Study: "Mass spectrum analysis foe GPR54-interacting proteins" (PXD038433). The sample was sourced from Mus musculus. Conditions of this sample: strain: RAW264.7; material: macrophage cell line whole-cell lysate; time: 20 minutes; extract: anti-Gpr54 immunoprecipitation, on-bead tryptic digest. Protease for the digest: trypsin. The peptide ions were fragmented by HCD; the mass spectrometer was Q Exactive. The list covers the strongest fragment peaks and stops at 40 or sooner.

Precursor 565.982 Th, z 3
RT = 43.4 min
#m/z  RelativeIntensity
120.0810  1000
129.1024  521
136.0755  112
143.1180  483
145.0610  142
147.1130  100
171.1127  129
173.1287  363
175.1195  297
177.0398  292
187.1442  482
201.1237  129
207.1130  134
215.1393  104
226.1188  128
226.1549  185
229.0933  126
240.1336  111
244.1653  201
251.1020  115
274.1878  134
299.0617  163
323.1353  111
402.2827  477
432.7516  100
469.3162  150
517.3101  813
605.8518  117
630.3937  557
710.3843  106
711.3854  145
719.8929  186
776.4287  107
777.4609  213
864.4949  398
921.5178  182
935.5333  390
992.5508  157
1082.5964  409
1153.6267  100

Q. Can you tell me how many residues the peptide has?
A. A total of 14 residues.

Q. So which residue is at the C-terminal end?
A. R, arginine.

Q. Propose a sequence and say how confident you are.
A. [+43.0058]-TLNNKFASFIDKVR
Assignment confidence: high
Close rivals: none

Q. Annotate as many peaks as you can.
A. Imm-F = 120.0810, y4 = 517.3101, y5 = 630.3937, y3 = 402.2827, y9 = 1082.5964, y7 = 864.4949, y8 = 935.5333, y1 = 175.1195, y6 = 777.4609, y12²⁺ = 719.8929, y12-NH3²⁺ = 711.3854, b1 = 145.0610, y2 = 274.1878, internal NN = 229.0933, y10²⁺ = 605.8518, b2-H2O = 240.1336, y7²⁺ = 432.7516

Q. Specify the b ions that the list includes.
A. b1.

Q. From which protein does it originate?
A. Keratin, type II cytoskeletal 75 (Krt75, Q8BGZ7), residues 156 to 169; it is shared, with other genes numbering 15.

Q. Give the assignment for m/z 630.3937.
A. The peak at m/z 630.3937 is y5: the last 5 residues (IDKVR), charge 1+.